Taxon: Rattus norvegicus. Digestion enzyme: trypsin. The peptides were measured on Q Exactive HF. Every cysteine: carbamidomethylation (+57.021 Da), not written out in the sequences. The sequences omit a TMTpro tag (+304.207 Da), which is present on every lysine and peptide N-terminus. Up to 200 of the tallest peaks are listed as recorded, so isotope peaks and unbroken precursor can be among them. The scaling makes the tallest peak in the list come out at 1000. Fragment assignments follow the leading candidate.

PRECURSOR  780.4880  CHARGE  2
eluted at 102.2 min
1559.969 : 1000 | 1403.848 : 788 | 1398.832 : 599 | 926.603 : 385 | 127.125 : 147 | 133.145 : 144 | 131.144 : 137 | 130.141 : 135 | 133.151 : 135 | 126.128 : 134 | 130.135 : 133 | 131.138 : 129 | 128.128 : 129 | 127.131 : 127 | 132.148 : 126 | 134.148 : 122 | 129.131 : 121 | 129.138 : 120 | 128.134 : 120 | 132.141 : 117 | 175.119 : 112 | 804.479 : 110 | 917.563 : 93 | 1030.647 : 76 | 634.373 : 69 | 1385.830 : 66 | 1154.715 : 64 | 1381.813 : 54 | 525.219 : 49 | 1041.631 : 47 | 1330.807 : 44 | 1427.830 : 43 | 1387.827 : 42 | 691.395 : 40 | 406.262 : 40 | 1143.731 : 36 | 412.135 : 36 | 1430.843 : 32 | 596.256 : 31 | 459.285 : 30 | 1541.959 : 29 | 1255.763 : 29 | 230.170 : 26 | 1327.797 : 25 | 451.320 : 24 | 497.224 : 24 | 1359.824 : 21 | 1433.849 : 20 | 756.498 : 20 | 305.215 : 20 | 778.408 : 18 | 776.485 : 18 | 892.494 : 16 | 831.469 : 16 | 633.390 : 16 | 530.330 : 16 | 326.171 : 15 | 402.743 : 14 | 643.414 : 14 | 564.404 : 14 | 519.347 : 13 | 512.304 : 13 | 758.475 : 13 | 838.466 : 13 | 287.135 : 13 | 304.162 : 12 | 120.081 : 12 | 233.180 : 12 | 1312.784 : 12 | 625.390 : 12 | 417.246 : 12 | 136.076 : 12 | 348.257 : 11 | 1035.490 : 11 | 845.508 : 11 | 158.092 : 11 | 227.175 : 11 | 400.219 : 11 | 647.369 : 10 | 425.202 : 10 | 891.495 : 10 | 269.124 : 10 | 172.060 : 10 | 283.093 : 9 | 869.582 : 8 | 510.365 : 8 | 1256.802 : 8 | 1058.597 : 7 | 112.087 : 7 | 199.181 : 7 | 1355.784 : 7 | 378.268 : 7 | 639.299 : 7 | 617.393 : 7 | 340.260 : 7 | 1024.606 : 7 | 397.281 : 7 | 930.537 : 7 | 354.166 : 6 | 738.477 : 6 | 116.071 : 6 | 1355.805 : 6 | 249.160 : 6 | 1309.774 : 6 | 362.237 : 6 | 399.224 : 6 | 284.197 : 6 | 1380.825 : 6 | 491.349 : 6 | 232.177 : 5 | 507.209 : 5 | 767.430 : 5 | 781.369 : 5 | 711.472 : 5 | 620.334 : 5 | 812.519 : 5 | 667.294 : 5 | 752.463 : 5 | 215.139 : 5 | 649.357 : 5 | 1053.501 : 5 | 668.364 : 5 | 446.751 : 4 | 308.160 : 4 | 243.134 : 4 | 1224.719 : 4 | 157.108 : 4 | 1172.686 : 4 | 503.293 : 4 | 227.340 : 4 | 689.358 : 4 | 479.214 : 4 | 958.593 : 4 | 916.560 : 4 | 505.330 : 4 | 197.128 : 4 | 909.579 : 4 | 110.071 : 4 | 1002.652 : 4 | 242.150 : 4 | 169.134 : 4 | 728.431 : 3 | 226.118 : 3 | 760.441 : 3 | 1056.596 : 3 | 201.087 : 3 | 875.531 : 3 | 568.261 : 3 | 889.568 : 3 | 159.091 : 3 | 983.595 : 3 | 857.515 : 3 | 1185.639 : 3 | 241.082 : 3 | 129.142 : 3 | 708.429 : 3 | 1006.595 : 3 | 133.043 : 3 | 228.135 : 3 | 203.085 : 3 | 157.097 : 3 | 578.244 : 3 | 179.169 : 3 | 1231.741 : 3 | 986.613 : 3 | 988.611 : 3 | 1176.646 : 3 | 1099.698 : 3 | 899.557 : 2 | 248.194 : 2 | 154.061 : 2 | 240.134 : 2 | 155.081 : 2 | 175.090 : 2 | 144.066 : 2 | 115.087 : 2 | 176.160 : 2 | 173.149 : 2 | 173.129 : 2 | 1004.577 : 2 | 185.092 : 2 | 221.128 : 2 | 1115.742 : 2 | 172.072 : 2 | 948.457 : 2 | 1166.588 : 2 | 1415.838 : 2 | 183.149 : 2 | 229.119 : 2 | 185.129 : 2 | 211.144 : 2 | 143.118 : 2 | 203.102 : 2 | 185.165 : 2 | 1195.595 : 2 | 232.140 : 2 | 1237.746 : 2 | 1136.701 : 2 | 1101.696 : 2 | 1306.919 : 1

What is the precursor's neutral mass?
1558.961 Da = 2 × (m/z − 1.00728).

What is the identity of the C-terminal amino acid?
Arginine [R].

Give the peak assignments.
175.119: y1 | 304.162: y2 | 417.246: y3 | 530.330: y4 | 643.414: y5 | 756.498: y6 | 869.582: y7 | 926.603: y8 | 1041.631: y9 | 1154.715: y10 | 406.262: b1 | 519.347: b2 | 634.373: b3 | 691.395: b4 | 804.479: b5 | 917.563: b6 | 1030.647: b7 | 1143.731: b8 | 157.108: y1-H2O | 158.092: y1-NH3 | 287.135: y2-NH3 | 400.219: y3-NH3 | 909.579: y8-NH3 | 1024.606: y9-NH3 | 1136.701: y10-H2O | 899.557: b6-H2O | 378.268: a1 | 491.349: a2 | 776.485: a5 | 889.568: a6 | 1002.652: a7 | 1115.742: a8 | 1559.969: prec | 284.197: internal GIL | 340.260: internal ILL | 397.281: internal GILL | 399.224: internal IDGI | 112.087: immonium R-NH3 | 305.215: intact tag | 126.128: reporter | 127.125: reporter | 127.131: reporter | 128.128: reporter | 128.134: reporter | 129.131: reporter | 129.138: reporter | 129.142: reporter | 130.135: reporter | 130.141: reporter | 131.138: reporter | 131.144: reporter | 132.141: reporter | 132.148: reporter | 133.145: reporter | 133.151: reporter | 134.148: reporter

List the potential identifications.
TIDGILLLIER, very strong

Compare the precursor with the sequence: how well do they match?
Theoretical m/z = 780.4882, thus error = -0.3 ppm.

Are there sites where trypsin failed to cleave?
No, none.

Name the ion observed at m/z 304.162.
m/z 304.162, ion y2, the last 2 residues (ER), charge 1+.